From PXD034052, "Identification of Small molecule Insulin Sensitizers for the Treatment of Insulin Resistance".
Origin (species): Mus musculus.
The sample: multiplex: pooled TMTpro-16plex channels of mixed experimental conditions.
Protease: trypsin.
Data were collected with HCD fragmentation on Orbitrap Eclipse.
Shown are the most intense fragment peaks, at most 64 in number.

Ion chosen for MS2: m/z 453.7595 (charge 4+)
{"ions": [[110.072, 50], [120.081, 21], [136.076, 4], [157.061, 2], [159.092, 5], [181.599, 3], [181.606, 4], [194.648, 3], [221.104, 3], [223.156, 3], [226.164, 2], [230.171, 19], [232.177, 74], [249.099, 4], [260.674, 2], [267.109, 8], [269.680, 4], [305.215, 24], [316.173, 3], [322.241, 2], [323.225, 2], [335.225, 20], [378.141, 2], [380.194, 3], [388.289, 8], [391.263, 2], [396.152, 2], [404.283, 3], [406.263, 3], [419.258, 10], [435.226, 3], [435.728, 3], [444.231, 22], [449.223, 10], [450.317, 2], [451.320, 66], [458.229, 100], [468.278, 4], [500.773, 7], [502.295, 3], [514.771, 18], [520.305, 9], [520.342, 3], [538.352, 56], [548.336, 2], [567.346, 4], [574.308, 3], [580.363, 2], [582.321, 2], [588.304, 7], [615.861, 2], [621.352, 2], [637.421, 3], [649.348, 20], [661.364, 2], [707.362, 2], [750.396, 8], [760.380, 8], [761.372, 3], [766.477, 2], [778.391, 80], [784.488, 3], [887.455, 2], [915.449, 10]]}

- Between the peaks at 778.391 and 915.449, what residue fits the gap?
  With a residue mass of 137.059, histidine (H) matches the gap of 137.058.

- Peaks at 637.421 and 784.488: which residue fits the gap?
  The step is 147.067; phenylalanine (F) has residue mass 147.068 and matches it.

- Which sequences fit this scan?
  1. [TMTpro]-NTEEHIFVSK[TMTpro] 99%

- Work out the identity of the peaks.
    110.072 imm(H)
  120.081 imm(F)
  226.164 y1^2
  249.099 int(EH-H2O)
  260.674 y2-H2O^2
  267.109 int(EH)
  269.680 y2^2
  305.215 intact tag
  378.141 int(EEH-H2O)
  380.194 int(EHI)
  391.263 a1
  396.152 int(EEH)
  419.258 b1
  449.223 b5-H2O^2
  451.320 y1
  458.229 b5^2
  502.295 b2-H2O
  514.771 b6^2
  520.305 b2
  520.342 y2-H2O
  538.352 y2
  588.304 b7^2
  621.352 a3
  637.421 y3
  649.348 b3
  750.396 a4
  760.380 b4-H2O
  766.477 y4-H2O
  778.391 b4
  784.488 y4
  887.455 a5
  915.449 b5